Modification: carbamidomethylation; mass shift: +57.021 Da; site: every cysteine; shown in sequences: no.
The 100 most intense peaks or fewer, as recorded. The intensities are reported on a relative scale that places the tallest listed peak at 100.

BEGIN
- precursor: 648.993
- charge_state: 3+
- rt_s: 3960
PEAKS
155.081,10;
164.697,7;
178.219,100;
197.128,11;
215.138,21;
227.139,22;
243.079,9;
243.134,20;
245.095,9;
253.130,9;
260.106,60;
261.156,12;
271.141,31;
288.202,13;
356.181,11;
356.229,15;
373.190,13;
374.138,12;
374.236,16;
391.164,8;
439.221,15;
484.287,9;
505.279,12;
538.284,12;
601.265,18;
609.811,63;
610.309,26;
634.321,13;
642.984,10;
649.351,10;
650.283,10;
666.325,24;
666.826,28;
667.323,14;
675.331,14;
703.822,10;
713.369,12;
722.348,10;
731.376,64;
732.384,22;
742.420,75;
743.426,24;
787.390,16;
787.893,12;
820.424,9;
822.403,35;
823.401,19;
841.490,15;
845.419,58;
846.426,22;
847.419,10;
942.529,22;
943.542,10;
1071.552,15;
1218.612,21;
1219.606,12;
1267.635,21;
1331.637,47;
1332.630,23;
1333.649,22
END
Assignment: ELLEQNPGK[GG]FEELER (prob. 90%)
Monoisotopic mass: 1943.9589 Da | Bonds covered: 5 of 14 | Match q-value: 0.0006 | Protein's organism: Homo sapiens | Measured neutral mass: 1943.957 Da | Residues the ladder does not order: E1-L2, L3-Q5, P7-K9, E11-R15
Marked peaks: 215.14 = a2; 243.13 = b2; 609.81 = y9++; 610.31 = y9++ 13C; 642.98 = precursor-H2O+++; 666.83 = y10++; 667.32 = y10++ 13C; 675.33 = y5; 722.35 = y11-NH3++; 822.40 = y6; 823.40 = y6 13C; 1218.61 = y9; 1219.61 = y9 13C

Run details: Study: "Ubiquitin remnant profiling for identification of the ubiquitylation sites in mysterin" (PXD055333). The sample under study is from Homo sapiens. Sample details: strain: HEK293T; material: cells; genotype: mysterin wild type overexpression; extract: K-ε-GG ubiquitin remnant peptide enrichment. Digestion protease: trypsin. Recorded with HCD fragmentation (instrument: Orbitrap Fusion Lumos).